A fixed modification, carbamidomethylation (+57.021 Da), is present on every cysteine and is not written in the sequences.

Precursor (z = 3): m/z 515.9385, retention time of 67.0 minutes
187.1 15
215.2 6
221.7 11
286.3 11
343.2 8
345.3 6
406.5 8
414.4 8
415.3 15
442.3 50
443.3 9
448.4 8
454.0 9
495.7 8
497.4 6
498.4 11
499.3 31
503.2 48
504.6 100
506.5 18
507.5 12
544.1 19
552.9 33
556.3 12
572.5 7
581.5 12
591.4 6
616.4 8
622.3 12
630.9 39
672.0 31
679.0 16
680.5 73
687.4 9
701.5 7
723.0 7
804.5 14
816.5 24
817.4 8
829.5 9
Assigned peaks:
y3 +IGR 345.3
y4 +P 442.3
y4^2 221.7
y5 +N 556.3
y10^2 581.5
y11^2 +V 630.9
y12^2 +V 680.5
y12^3 454.0
b2 +GE 187.1
b3 +V 286.3
b9^2 495.7
b10^2 +N 552.9
y2-NH3 215.2
y10-H2O^2 572.5
y4 13C 443.3
First choice: GEVVKFDTNNPIGR [99%]
Formula: C67H108N20O22; Mass error: -0.7 ppm; Measured neutral mass: 1544.794 Da

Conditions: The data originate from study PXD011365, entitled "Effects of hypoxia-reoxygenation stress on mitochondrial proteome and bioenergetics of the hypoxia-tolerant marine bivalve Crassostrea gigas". Organism(s): Magallana gigas. Sample conditions: material: gill mitochondria; extract: phosphoprotein-enriched mitochondrial proteins. Digestion was done with trypsin. Method used for fragmentation: CID. The fragment scans are low resolution (about ±0.5 m/z).